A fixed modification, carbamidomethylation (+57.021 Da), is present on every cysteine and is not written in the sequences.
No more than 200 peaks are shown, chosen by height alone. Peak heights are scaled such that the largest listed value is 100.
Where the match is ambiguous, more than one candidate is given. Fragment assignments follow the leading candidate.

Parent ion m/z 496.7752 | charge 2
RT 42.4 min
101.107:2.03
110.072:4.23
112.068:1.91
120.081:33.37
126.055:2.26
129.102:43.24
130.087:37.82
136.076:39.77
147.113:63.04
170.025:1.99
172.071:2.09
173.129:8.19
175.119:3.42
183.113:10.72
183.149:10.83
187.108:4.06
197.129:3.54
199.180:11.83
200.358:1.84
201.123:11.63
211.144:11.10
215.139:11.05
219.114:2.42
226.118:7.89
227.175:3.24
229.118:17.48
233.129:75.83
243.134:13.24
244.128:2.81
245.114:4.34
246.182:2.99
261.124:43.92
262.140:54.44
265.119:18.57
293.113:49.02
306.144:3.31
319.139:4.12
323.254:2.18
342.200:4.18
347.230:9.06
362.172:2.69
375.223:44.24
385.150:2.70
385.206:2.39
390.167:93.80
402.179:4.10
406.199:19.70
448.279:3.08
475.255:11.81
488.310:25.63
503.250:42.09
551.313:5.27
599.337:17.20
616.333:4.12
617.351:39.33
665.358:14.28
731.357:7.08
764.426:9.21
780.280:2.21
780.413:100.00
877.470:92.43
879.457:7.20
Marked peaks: 147.11 = y1 | 246.18 = y2 | 347.23 = y3 | 551.31 = y5 | 665.36 = y6 | 764.43 = y7 | 879.46 = y8 | 229.12 = b2 | 129.10 = y1-H2O | 130.09 = y1-NH3 | 201.12 = a2 | 101.11 = immonium K | 120.08 = immonium F
Putative peptide: LDVNGFTVK (prob. 99%)
PTMs: none; Chemical formula: C45H73N11O14; Calculated mass: 991.5338 Da; Bonds covered: 7 of 8; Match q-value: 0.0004; Source protein: Outer membrane protein beta-barrel domain-containing protein (TPE_1374, S6A8I1); Observed mass: 991.536 Da
Probable co-eluting peptide: IPYEILDK (2+, m/z 495.78): 211.14 = b2 | 262.14 = y2 | 375.22 = y3 | 488.31 = y4 | 503.25 = b4 | 616.33 = b5 | 617.35 = y5 | 780.41 = y6 | 877.47 = y7

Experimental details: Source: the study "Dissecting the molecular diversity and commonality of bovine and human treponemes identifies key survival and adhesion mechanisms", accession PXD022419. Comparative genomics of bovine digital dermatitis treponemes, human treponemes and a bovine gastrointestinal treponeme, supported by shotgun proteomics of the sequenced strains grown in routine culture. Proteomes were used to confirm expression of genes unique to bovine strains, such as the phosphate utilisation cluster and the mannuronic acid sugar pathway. Digest: trypsin. Mass spectrometer: Q Exactive.